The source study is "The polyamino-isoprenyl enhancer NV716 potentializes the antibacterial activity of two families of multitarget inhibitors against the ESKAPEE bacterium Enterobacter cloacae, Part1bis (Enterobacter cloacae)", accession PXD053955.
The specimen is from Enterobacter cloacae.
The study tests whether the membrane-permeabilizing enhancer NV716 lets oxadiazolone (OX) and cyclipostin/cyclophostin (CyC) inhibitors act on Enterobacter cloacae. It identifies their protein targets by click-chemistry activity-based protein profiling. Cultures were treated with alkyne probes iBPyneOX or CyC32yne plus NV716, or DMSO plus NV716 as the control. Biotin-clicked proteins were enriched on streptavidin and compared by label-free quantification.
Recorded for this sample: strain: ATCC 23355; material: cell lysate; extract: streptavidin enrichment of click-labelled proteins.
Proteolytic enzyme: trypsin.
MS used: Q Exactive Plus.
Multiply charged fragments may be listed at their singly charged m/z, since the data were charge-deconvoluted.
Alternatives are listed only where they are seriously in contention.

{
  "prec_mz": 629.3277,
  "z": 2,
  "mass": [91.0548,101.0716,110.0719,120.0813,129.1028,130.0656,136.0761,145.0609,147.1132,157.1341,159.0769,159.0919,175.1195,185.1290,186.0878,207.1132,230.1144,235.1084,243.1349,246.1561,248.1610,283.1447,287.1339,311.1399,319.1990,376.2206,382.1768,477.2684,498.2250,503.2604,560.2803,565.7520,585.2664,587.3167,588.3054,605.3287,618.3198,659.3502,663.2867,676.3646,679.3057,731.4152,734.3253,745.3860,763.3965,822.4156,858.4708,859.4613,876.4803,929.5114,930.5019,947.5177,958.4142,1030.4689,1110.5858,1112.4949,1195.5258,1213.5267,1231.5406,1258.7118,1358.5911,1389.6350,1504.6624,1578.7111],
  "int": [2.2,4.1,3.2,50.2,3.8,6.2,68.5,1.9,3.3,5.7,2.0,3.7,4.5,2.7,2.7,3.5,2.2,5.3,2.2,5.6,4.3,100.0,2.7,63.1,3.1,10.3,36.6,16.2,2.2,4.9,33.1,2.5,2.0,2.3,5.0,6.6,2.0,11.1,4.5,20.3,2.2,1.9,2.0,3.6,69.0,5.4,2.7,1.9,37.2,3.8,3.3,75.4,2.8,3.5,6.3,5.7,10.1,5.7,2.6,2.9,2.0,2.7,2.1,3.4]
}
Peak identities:
147.11	y1 +K
248.16	y2 +T
319.20	y3 +A
376.22	y4 +G
477.27	y5 +T
605.33	y6 +Q
676.36	y7 +A
763.40	y8 +S
876.48	y9 +L
947.52	y10 +A
1110.59	y11 +Y
311.14	b2 +FY
382.18	b3 +A
129.10	y1-H2O
587.32	y6-H2O
588.31	y6-NH3
745.39	y8-H2O
858.47	y9-H2O
859.46	y9-NH3
929.51	y10-H2O
283.14	a2
157.13	int. AL-CO
159.08	int. SA
185.13	int. AL
207.11	int. YA-CO
230.11	int. QT
235.11	int. YA
287.13	int. SAQ
101.07	Imm-Q
120.08	Imm-F
136.08	Imm-Y
Candidate peptides:
1. FYALSAQTGATK, very strong, 99%
Theoretical neutral mass: 1256.6401 Da | Precursor mass error: +0.6 ppm | Intensity explained: 80% | Bond coverage: 11 of 11 | Precursor neutral mass: 1256.641 Da | Order not fixed by the main ion series: none